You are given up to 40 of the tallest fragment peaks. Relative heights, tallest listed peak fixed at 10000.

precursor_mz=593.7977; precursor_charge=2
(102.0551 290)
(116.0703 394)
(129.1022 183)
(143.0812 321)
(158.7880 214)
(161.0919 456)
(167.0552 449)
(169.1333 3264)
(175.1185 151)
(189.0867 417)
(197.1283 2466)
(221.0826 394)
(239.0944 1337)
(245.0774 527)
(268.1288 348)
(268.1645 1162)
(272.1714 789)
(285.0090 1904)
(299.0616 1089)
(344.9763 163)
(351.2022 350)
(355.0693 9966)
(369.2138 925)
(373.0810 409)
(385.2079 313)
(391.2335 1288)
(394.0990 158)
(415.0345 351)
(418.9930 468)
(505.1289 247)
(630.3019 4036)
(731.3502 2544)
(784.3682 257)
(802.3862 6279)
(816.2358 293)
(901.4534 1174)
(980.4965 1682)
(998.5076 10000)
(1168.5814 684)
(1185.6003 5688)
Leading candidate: STPVATPC[Carbamidomethyl]TPR
Estimated confidence: 99%
Modifications: carbamidomethylation on C8 | Theoretical neutral mass: 1185.5812 Da | Taxon: Homo sapiens | Observed mass: 1185.581 Da | Order not shown by the fragments: S1-T2, P7-T9
What each peak is: a2 (161.0919); PV-CO internal (169.1333); y1 (175.1185); b2 (189.0867); PV internal (197.1283); b3-H2O (268.1288); PVA internal (268.1645); y2 (272.1714); TPVA internal (369.2138); b4 (385.2079); y5 (630.3019); y6 (731.3502); y7 (802.3862); y8 (901.4534); y9-H2O (980.4965); y9 (998.5076)

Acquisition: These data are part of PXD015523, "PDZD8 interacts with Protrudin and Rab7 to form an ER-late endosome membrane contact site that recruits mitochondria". Species: Homo sapiens. Recorded for this sample: strain: HCT116; material: cells; treatment: DSP crosslinking; extract: immunoprecipitation, on-bead tryptic digest. Cleavage enzyme: trypsin. Mass spectrometer: Q Exactive Plus. Multiply charged fragments may be listed at their singly charged m/z, since the data were charge-deconvoluted.